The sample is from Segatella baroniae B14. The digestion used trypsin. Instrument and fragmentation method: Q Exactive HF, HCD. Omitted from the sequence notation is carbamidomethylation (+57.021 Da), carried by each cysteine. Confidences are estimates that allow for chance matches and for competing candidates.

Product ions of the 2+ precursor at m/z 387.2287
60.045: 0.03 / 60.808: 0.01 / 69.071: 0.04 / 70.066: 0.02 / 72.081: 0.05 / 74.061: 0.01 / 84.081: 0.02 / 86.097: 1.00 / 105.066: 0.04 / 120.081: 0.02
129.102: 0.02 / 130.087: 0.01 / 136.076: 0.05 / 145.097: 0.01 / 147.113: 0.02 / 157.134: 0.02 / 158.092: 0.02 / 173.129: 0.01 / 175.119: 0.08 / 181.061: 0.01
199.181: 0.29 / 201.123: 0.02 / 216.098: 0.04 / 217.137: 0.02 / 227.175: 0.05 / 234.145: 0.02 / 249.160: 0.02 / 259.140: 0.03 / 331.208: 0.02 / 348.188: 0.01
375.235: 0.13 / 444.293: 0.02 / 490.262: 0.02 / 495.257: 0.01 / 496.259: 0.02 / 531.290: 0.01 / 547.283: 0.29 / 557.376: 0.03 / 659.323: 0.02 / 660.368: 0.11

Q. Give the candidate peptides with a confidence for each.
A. ILGDVTR 99%

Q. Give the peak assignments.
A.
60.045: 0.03 unassigned / 60.808: 0.01 unassigned / 69.071: 0.04 unassigned / 70.066: 0.02 unassigned / 72.081: 0.05 Imm-V / 74.061: 0.01 Imm-T / 84.081: 0.02 unassigned / 86.097: 1.00 Imm-L/I / 105.066: 0.04 unassigned / 120.081: 0.02 unassigned
129.102: 0.02 unassigned / 130.087: 0.01 unassigned / 136.076: 0.05 unassigned / 145.097: 0.01 unassigned / 147.113: 0.02 unassigned / 157.134: 0.02 unassigned / 158.092: 0.02 y1-NH3 / 173.129: 0.01 internal VT-CO / 175.119: 0.08 y1 / 181.061: 0.01 unassigned
199.181: 0.29 a2 / 201.123: 0.02 internal VT / 216.098: 0.04 unassigned / 217.137: 0.02 unassigned / 227.175: 0.05 b2 / 234.145: 0.02 unassigned / 249.160: 0.02 unassigned / 259.140: 0.03 y2-NH3 / 331.208: 0.02 unassigned / 348.188: 0.01 unassigned
375.235: 0.13 y3 / 444.293: 0.02 unassigned / 490.262: 0.02 y4 / 495.257: 0.01 unassigned / 496.259: 0.02 unassigned / 531.290: 0.01 unassigned / 547.283: 0.29 y5 / 557.376: 0.03 unassigned / 659.323: 0.02 unassigned / 660.368: 0.11 y6

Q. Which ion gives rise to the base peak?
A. m/z 86.097 is identified as Imm-L/I, representing the immonium ion of leucine or isoleucine.

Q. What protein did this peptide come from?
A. GMP synthase [glutamine-hydrolyzing] (guaA, D8DZI9), residues 394 to 400.

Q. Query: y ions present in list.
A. y1, y3, y4, y5 and y6.

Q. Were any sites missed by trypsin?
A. It has none.